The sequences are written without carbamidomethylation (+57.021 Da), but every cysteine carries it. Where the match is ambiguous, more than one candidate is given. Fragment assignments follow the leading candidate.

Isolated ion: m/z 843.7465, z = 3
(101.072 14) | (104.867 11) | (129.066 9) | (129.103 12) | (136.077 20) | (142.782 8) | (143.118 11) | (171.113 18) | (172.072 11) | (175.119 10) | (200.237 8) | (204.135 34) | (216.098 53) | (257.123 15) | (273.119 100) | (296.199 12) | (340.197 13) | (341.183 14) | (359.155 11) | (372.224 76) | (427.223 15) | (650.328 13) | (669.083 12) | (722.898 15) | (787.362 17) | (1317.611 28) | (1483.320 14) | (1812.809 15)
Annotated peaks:
101.072 → immonium Q
129.066 → int AG
129.103 → y1-H2O
136.077 → immonium Y
143.118 → int GI-CO
171.113 → int GI
172.072 → int NG
204.135 → y2
216.098 → b2
257.123 → int QQ
273.119 → b3
359.155 → int SDVG
372.224 → y4
787.362 → y7
1317.611 → y13
Proposed peptide: TNGISDVGIQQVAGSLSDHYDPAGK
Certainty: 0.90
Molecular formula: C107H169N31O40
Calculated mass: 2528.2143 Da
Mass error: +1.3 ppm
Backbone bonds with an ion: 6 of 24
Measured neutral mass: 2528.218 Da
Order taken from the database: T1-N2, I4-V12, A13-D18, H19-D21, P22-A23, G24-K25

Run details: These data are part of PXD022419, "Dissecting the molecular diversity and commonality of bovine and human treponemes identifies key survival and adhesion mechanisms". Protease used: trypsin. Instrument for these spectra: Q Exactive.